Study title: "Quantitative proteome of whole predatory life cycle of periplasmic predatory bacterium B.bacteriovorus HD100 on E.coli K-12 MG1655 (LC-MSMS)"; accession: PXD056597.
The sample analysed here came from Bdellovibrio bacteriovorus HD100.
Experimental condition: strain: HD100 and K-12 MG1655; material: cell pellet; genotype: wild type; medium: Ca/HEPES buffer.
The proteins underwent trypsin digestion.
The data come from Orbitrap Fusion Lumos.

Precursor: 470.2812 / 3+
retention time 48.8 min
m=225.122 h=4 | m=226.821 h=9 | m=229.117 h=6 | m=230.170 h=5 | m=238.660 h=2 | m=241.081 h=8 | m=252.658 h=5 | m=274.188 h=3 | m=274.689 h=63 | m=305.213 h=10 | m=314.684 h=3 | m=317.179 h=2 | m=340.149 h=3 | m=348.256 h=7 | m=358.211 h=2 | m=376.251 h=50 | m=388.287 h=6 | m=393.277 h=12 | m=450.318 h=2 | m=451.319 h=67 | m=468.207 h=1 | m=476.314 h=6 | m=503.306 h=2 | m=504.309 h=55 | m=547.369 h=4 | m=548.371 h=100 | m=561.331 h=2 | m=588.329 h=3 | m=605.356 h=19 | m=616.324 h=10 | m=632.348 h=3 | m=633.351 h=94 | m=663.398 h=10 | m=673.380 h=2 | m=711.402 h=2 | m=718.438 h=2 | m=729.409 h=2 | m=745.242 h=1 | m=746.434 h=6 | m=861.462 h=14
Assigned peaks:
- 451.319: y1+ +K(tmtpro)
- 548.371: y2+ +P
- 274.689: y2++
- 663.398: y3+ +D
- 376.251: b1+ +(tmtpro)-A
- 504.309: b2+ +Q
- 633.351: b3+ +E
- 746.434: b4+ +L
- 861.462: b5+ +D
- 616.324: b3-NH3+
- 729.409: b4-NH3+
- 348.256: a1+
- 476.314: a2+
- 605.356: a3+
- 718.438: a4+
- 229.117: LD internal
- 305.213: tag ion
Leading candidate: (tmtpro)-AQELDPK(tmtpro) - 99%
Calculated mass: 1407.8219 Da
Precursor mass error: -0.1 ppm
Explained intensity: 86%
Cleavages seen: 6 of 6
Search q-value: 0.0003
Protein match: Uncharacterized protein (pilF, Q6MGU2)
Protein's organism: Bdellovibrio bacteriovorus
Observed mass: 1407.822 Da
Order not fixed by the main ion series: none